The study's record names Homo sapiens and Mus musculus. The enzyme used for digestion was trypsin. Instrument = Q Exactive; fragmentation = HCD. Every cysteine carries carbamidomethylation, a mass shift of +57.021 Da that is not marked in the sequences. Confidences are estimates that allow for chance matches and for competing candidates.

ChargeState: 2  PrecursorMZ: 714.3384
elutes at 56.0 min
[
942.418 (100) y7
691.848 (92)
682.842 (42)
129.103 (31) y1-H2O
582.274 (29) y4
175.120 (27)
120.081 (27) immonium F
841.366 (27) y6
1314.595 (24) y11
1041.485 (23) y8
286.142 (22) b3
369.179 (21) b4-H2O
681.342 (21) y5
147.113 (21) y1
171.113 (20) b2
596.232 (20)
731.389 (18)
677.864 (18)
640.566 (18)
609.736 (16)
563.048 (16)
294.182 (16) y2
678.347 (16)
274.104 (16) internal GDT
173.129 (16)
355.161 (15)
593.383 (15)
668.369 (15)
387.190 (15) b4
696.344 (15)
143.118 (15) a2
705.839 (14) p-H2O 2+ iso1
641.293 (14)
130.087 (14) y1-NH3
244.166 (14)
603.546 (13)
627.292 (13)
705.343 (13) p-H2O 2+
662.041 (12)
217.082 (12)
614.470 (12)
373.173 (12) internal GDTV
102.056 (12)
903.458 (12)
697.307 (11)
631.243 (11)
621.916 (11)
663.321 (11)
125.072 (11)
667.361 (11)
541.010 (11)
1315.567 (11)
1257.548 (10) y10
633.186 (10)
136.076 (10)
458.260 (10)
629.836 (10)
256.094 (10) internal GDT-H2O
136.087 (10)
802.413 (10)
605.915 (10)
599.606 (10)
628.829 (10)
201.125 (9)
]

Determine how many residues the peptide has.
Residue count: 12.

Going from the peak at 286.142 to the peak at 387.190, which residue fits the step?
A difference of 101.048 is observed; it matches threonine (T), residue mass 101.048.

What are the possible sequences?
IGDTVTCVCQFK, confident, 99%

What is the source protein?
Tomoregulin-2 (TMEFF2, Q9UIK5, Homo sapiens), residues 83 to 94; the same sequence is also encoded elsewhere (other genes: 1).

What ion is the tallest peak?
Ion y7 is the peak at m/z 942.418: the last 7 residues (TCVCQFK), charge 1+.